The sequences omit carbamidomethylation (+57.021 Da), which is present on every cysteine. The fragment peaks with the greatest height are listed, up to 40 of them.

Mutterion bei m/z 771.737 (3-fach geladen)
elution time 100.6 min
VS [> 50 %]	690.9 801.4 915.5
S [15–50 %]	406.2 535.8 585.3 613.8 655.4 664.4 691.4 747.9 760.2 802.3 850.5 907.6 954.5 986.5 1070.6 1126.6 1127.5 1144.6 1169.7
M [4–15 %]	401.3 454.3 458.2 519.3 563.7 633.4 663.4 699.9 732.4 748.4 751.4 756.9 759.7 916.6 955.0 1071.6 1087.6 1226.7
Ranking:
* VPSGLSPLVGYVGTANPANIDGSK, 99%
Modifications: none | Formula: C102H165N27O34 | Share of listed intensity explained: 84% | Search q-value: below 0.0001 | Taxon: Prymnesium parvum | Stretches of unproven order: V1-L5, S6-L8, P17-A18, D21-K24
Matched peaks:
- 401.3: y8(2+)
- 406.2: y4
- 454.3: b5
- 458.2: y9(2+)
- 519.3: y5
- 585.3: b12(2+)
- 633.4: y6
- 655.4: b14-H2O(2+)
- 664.4: b14(2+)
- 690.9: b15-H2O(2+)
- 699.9: b15(2+)
- 732.4: y15(2+)
- 747.9: b16-H2O(2+)
- 751.4: b8
- 756.9: b16(2+)
- 801.4: y8
- 802.3: y8 iso1
- 850.5: b9
- 907.6: b10
- 915.5: y9
- 916.6: y9 iso1
- 954.5: b20(2+)
- 986.5: y10
- 1070.6: b11
- 1071.6: b11 iso1
- 1087.6: y11
- 1126.6: y12-H2O
- 1144.6: y12
- 1169.7: b12
- 1226.7: b13

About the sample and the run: organism=Prymnesium parvum. Experimental condition: strain: 12B1; material: lyophilized cell pellet; extract: tryptic peptides (urea/SDS lysate). The digestion used trypsin. MS/MS on Orbitrap Fusion, fragmentation by CID. Fragments were measured at unit resolution, so match them within 0.5 m/z.